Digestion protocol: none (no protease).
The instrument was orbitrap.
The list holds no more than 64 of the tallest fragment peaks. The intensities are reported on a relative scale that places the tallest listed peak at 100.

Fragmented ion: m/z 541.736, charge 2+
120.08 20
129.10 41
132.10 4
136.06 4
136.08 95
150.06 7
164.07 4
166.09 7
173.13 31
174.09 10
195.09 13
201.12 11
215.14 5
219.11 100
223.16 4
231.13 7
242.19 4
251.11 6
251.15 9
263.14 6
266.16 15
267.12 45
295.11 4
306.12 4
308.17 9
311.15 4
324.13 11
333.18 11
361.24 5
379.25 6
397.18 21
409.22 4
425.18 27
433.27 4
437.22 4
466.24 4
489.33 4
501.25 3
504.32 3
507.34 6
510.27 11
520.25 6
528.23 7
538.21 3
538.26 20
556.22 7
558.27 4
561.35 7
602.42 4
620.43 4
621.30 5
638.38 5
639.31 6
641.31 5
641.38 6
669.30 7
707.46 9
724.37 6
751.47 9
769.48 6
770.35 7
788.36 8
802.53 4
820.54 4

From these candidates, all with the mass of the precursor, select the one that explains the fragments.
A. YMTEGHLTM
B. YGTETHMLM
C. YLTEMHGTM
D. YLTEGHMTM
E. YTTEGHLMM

Choice A (YMTEGHLTM). b and y ions matched: 6 for A, 2 for B, 2 for C, 2 for D and 1 for E.

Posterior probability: 98%
Marked peaks: 136.08 immonium Y, 150.06 y(1), 251.11 y(2), 267.12 a(2), 295.11 b(2), 306.12 internal EGH-H2O, 308.17 internal GHL, 324.13 internal EGH, 409.22 internal GHLT, 425.18 internal TEGH, 437.22 internal EGHL, 501.25 y(4), 558.27 y(5), 669.30 y(6)-H2O, 770.35 y(7)-H2O, 788.36 y(7)